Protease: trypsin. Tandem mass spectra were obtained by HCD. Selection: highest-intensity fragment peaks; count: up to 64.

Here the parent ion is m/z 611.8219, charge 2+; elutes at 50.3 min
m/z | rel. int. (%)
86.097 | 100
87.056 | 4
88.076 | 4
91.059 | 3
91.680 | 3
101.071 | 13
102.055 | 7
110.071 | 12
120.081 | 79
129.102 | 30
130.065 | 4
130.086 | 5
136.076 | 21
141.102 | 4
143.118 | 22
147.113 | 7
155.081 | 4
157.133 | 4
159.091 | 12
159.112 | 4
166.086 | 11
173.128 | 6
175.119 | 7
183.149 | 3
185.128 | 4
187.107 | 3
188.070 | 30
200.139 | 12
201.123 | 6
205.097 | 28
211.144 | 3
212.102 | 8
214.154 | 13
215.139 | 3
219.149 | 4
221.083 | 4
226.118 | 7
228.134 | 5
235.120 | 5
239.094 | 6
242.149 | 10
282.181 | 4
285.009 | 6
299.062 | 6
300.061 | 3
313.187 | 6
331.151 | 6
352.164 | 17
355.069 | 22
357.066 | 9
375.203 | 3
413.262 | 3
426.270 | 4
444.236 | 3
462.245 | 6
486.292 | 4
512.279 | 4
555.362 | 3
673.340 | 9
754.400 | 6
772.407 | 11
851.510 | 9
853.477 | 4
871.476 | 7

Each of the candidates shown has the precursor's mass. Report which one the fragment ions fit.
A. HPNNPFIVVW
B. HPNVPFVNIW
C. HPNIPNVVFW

Answer: C
Matched b and y ions by option: 2 for A, 2 for B and 7 for C.

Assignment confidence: very strong, 99%
Fragment assignments: y1 (205.10); y2 (352.16); b2 (235.12); b4 (462.25); b6 (673.34); b7 (772.41); b8 (871.48); b3-H2O (331.15); b4-H2O (444.24); b7-H2O (754.40); int IP-CO (183.15); int NI-CO (200.14); int IP (211.14); int PN (212.10); int NI (228.13); int NVV (313.19); immonium L/I (86.10); immonium N (87.06); immonium H (110.07); immonium F (120.08); immonium W (159.09)